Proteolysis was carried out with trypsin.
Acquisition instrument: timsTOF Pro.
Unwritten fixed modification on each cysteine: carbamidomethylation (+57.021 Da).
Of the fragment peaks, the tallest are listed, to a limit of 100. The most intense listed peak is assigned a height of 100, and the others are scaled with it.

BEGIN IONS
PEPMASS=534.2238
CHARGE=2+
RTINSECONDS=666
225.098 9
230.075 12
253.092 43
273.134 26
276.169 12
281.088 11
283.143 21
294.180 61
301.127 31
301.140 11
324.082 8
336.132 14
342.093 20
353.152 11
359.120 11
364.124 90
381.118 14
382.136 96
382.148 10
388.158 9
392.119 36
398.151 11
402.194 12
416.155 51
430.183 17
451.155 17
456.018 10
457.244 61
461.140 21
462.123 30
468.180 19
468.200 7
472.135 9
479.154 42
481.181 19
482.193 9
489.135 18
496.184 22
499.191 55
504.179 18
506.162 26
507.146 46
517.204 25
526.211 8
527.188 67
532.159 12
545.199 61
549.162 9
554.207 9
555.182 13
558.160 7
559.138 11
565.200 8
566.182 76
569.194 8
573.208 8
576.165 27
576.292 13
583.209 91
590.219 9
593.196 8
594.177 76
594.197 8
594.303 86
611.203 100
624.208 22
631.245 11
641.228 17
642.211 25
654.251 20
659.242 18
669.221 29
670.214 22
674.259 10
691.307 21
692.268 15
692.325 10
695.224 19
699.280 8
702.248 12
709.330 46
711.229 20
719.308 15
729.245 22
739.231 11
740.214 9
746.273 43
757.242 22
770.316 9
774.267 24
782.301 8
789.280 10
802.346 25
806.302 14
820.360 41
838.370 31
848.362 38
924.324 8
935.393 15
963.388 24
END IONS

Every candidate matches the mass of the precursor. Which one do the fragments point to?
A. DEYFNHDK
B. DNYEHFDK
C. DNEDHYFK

Answer: C

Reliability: 0.99
Peak identities: y2 at 294.180 | y3 at 457.244 | y4 at 594.303 | y5 at 709.330 | y6 at 838.370 | b2 at 230.075 | b3 at 359.120 | b5 at 611.203 | b6 at 774.267 | y2-H2O at 276.169 | y4-H2O at 576.292 | y6-H2O at 820.360 | y7-NH3 at 935.393 | y7-NH3^2 at 468.200 | b3-NH3 at 342.093 | b5-H2O at 593.196 | b5-NH3 at 594.177 | b6-NH3 at 757.242 | a5 at 583.209 | a6 at 746.273 | internal-EDH-H2O at 364.124 | internal-EDH at 382.136 | internal-DHY at 416.155 | internal-EDHY at 545.199